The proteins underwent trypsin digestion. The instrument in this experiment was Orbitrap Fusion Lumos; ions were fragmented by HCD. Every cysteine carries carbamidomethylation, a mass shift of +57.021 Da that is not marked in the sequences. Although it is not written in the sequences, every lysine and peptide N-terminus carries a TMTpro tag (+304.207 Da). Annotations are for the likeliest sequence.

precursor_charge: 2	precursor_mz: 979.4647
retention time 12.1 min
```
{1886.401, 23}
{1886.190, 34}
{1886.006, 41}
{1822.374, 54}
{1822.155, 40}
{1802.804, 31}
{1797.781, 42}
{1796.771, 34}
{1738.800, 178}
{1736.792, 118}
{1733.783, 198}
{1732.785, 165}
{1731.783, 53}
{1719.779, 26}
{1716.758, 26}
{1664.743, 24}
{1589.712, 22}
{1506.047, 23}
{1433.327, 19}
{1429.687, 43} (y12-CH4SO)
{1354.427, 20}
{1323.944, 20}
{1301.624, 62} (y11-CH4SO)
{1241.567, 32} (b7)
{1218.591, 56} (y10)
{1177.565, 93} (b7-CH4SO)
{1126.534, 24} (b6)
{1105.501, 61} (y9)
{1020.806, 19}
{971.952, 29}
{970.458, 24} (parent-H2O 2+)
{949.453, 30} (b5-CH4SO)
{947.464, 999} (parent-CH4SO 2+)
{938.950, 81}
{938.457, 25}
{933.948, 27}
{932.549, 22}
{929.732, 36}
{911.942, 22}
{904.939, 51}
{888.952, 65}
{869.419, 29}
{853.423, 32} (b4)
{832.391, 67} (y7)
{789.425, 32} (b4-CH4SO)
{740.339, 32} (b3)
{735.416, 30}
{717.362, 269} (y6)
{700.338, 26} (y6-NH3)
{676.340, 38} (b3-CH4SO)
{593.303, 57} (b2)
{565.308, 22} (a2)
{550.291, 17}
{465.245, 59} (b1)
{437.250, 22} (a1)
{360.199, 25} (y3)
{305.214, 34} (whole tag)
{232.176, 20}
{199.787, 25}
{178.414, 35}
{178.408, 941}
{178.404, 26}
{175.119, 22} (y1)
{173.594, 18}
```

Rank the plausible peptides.
CQM(+15.99)ICIDQQTGQR
Confidence: 99%
Other possibilities: n/a

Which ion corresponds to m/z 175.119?
Assignment for m/z 175.119: y1, i.e. the last residue (R), charge 1+.

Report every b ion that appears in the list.
b1, b2, b3, b4, b6 and b7.

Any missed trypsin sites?
Zero.